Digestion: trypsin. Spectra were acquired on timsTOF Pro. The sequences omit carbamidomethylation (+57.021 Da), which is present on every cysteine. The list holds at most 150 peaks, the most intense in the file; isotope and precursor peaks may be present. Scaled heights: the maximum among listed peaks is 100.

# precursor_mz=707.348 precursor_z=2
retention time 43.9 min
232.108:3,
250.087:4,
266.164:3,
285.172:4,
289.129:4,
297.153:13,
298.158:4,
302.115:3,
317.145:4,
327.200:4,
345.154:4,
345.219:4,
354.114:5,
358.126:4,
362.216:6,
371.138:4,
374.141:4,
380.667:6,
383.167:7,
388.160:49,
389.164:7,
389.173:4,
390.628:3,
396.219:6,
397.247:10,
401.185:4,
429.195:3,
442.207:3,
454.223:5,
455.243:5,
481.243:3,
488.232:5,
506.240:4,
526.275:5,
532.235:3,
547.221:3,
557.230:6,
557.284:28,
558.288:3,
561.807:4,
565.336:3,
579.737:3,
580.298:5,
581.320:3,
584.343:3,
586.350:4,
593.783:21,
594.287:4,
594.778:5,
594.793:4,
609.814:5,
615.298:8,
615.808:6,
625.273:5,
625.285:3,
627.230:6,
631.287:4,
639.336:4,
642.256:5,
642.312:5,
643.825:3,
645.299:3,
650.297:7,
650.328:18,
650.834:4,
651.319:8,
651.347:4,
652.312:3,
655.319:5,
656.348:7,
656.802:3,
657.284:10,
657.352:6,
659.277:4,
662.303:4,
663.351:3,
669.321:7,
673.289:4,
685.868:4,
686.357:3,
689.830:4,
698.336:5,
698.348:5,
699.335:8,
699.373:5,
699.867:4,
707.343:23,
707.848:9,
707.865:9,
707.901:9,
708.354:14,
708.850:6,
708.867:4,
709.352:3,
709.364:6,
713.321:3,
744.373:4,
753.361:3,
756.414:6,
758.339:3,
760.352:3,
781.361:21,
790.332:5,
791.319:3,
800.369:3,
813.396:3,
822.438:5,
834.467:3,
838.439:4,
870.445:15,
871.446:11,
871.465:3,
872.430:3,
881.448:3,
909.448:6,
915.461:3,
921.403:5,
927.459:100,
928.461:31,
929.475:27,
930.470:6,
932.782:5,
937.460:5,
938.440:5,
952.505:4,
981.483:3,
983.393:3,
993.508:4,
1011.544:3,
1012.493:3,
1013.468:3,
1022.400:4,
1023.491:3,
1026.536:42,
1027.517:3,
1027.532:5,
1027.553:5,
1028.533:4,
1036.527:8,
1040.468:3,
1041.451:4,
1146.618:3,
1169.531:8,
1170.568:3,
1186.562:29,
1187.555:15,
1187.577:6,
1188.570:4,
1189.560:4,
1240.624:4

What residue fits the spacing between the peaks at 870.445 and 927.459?
A difference of 57.014 is observed; it matches glycine (G), residue mass 57.021.

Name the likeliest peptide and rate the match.
NLCVGDVVCLHK
Match confidence: confident

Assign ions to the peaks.
927.46 -> y8 | 388.16 -> b3 | 1026.54 -> y9 | 928.46 -> y8 iso1 | 1186.56 -> y10 | 557.28 -> y4 | 707.34 -> precursor²⁺ | 593.78 -> y10²⁺ | 650.33 -> y11²⁺ | 870.45 -> y7 | 1187.56 -> y10 iso1 | 708.35 -> precursor²⁺ iso2 | 871.45 -> y7 iso1 | 397.25 -> y3 | 707.85 -> precursor²⁺ iso1 | 1169.53 -> y10-NH3 | 389.16 -> b3 iso1 | 656.35 -> y5 | 909.45 -> y8-H2O | 708.85 -> precursor²⁺ iso3 | 657.35 -> y5 iso1 | 642.26 -> b6-NH3 | 698.35 -> precursor-H2O²⁺ | 1027.53 -> y9 iso1 | 659.28 -> b6 | 594.79 -> y10²⁺ iso2 | 631.29 -> a6 | 371.14 -> b3-NH3 | 594.29 -> y10²⁺ iso1 | 1028.53 -> y9 iso2 | 650.83 -> y11²⁺ iso1 | 558.29 -> y4 iso1 | 625.29 -> b11-H2O²⁺ | 758.34 -> b7

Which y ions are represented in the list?
y3, y4, y5, y7, y8, y9, y10 and y11.

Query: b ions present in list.
b3, b6 and b7.

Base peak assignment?
The signal at m/z 927.459 corresponds to y8, namely the last 8 residues (GDVVCLHK), charge 1+.

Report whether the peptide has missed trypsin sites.
No site was missed.